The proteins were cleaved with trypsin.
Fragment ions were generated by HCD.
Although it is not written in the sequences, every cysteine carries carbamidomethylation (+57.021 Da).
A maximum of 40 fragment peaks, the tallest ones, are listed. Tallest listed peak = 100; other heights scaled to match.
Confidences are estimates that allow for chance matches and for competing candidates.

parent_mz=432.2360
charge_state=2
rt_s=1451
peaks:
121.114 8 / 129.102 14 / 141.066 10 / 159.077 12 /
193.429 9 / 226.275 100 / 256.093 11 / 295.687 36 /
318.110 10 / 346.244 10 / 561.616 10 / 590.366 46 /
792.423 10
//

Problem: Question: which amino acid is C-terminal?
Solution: The residue is lysine (K).

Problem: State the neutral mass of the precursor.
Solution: 862.457 Da [(m/z − 1.00728) × 2].

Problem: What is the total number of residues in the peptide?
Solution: A total of 8 residues.

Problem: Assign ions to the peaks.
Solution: 590.366: y(5)+; 295.687: y(5)++; 129.102: y(1)-H2O+; 159.077: b(2)+; 256.093: b(3)-H2O+; 141.066: b(2)-H2O+; 792.423: y(7)+; 346.244: y(3)+

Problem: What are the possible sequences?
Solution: ASDPFAKK (confident, 98%)